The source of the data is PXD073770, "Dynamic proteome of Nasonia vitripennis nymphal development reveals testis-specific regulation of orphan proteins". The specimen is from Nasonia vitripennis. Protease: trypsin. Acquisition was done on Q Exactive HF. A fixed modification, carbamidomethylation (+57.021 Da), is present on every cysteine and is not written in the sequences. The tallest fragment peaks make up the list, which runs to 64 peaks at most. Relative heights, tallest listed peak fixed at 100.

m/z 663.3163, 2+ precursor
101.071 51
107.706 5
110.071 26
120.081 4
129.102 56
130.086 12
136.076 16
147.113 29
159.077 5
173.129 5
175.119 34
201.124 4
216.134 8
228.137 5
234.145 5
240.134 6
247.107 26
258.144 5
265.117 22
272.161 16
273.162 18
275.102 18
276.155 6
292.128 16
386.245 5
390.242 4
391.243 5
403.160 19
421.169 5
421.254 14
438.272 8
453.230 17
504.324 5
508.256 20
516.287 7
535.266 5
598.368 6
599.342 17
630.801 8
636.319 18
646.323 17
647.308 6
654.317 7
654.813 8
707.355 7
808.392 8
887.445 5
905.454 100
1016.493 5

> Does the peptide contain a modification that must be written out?
No modifications to list.

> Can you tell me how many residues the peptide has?
12 amino acid residues.

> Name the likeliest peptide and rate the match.
1. EYQPTATADTTK	99%

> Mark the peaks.
147.113 y1
535.266 y5
636.319 y6
707.355 y7
808.392 y8
905.454 y9
453.230 y9++
421.169 b3
129.102 y1-H2O
130.086 y1-NH3
887.445 y9-H2O
1016.493 y10-NH3
508.256 y10-H2O++
275.102 b2-H2O
403.160 b3-H2O
265.117 a2
654.317 p-H2O++
292.128 internal YQ
101.071 immonium Q
136.076 immonium Y
654.813 p-H2O++ isotope